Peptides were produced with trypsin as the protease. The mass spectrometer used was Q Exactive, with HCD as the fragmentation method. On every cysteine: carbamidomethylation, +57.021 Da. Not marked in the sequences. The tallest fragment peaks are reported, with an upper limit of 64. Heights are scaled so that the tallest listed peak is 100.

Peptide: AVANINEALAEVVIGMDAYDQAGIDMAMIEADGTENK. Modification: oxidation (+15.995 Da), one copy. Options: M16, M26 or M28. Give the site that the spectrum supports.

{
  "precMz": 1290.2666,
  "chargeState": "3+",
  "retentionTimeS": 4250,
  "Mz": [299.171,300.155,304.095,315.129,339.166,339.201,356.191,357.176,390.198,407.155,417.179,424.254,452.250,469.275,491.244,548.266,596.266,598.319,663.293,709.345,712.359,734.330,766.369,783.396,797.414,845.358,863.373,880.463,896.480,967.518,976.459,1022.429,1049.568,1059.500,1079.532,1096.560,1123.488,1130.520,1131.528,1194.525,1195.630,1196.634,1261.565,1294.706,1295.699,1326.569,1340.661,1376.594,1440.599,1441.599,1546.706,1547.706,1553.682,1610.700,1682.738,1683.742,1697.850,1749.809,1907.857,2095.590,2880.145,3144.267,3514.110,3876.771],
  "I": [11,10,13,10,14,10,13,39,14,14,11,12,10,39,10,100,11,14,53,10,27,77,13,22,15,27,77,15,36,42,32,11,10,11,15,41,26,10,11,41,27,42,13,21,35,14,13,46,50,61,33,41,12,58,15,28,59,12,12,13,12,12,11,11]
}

Site assignment: M28 (AVANINEALAEVVIGMDAYDQAGIDMAM[Oxidation]IEADGTENK). Looking at y10 at 1123.488 and y11 at 1194.525, the match is with M28, not with M26. Placement on M28 fits y11 at 1194.525, y13 at 1440.599 and y15 at 1610.700; placement on M16 does not.

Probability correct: 99%
Explained peaks: int(ANI) 299.171; int(AEV) 300.155; int(GMD) 304.095; int(NEA) 315.129; b4-NH3 339.166; b4 356.191; int(INE) 357.176; y3 390.198; int(YDQ) 407.155; int(IGMD) 417.179; b5-NH3 452.250; b5 469.275; y4 491.244; y5 548.266; y6 663.293; b7 712.359; y7 734.330; b8-NH3 766.369; b8 783.396; y8-H2O 845.358; y8 863.373; b9 896.480; b10 967.518; y9 976.459; b11-NH3 1079.532; b11 1096.560; y10 1123.488; y11 1194.525; b12 1195.630; y12-CH4SO 1261.565; b13 1294.706; y13-CH4SO 1376.594; y13 1440.599; y13 isotope 1441.599; y15-CH4SO 1546.706; y15-CH4SO isotope 1547.706; y14 1553.682; y15 1610.700